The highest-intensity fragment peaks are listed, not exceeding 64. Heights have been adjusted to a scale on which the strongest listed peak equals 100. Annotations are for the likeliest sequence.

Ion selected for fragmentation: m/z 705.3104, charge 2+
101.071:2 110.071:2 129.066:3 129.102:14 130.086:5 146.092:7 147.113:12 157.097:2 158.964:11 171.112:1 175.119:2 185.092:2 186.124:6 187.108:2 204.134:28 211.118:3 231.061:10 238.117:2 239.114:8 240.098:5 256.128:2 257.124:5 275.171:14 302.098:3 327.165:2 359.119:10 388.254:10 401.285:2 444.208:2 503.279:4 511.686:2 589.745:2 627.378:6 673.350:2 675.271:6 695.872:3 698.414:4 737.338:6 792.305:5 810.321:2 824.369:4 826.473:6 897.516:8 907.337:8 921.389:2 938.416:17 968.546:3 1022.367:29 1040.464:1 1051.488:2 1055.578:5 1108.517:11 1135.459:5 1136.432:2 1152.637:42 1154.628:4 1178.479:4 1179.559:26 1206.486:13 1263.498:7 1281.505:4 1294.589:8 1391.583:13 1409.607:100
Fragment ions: internal-AG-CO at 101.071, internal-AG at 129.066, y1-H2O at 129.102, y1-NH3 at 130.086, y1 at 147.113, internal-SP-CO at 157.097, internal-GI at 171.112, internal-SP at 185.092, y2-H2O at 186.124, y2-NH3 at 187.108, y2 at 204.134, b2 at 231.061, y3 at 275.171, b3 at 302.098, b4 at 359.119, y4 at 388.254, y5 at 503.279, y7 at 737.338, y8 at 824.369, b9 at 907.337, y9-NH3 at 921.389, y9 at 938.416, b10 at 1022.367, y10 at 1051.488, y11 at 1108.517, b11 at 1135.459, y12 at 1179.559, b12 at 1206.486, b13 at 1263.498, y13 at 1294.589, parent at 1409.607
Leading candidate: DDAGINSPDDLAGK and a sodium ion in place of a proton (+21.982 Da), position not fixed by the fragments
Posterior probability: 0.90
Protein's organism: Nitrososphaera viennensis

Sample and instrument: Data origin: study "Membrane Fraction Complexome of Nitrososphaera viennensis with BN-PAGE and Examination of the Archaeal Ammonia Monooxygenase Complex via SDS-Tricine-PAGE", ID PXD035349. The sample analysed here came from Nitrososphaera viennensis EN76. Experimental condition: strain: EN76; material: membrane fraction; medium: freshwater medium with ammonium chloride and pyruvate; setting: continuous bioreactor culture; extract: n-dodecyl-beta-D-maltoside solubilised membrane proteins, gel bands. Proteins were proteolysed with trypsin. For these measurements the instrument was Q Exactive HF. Charge deconvolution was applied to those fragments whose charge was readable.